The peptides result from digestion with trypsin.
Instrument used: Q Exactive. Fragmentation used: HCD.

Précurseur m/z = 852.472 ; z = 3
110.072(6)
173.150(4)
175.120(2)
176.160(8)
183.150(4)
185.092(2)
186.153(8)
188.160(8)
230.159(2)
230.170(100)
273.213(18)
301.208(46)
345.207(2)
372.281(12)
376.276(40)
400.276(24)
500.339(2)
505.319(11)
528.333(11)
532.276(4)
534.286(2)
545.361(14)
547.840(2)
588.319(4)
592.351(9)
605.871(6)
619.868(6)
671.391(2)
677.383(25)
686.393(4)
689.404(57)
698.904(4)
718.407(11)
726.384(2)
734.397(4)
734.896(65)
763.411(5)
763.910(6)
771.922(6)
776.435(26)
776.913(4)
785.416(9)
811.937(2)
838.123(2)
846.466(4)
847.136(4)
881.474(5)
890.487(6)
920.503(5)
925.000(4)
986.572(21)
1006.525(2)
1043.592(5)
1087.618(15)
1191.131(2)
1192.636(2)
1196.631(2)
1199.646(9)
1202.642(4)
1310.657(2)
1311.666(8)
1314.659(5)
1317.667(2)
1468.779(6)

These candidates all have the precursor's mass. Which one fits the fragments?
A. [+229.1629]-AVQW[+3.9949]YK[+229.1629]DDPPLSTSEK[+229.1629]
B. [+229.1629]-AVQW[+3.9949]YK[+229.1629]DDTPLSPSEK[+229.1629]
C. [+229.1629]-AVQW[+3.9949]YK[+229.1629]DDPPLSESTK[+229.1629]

Candidate B.

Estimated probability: 90%
Peak labels:
ion	m/z
y1	376.276
y2	505.319
y3	592.351
y4	689.404
y4++	345.207
y5	776.435
y7	986.572
y8	1087.618
y9	1202.642
y10	1317.667
b1	301.208
b2	400.276
b3	528.333
b4	718.407
b5	881.474
b6++	619.868
b7++	677.383
b8	1468.779
b8++	734.896
b9++	785.416
b11++	890.487
y4-H2O	671.391
b8-NH3++	726.384
b9-NH3++	776.913
b12-H2O++	925.000
a1	273.213
a2	372.281
a3	500.339
precursor-H2O+++	846.466
internal-SP	185.092
internal-K[+229.1629]DD	588.319
tag ion	230.170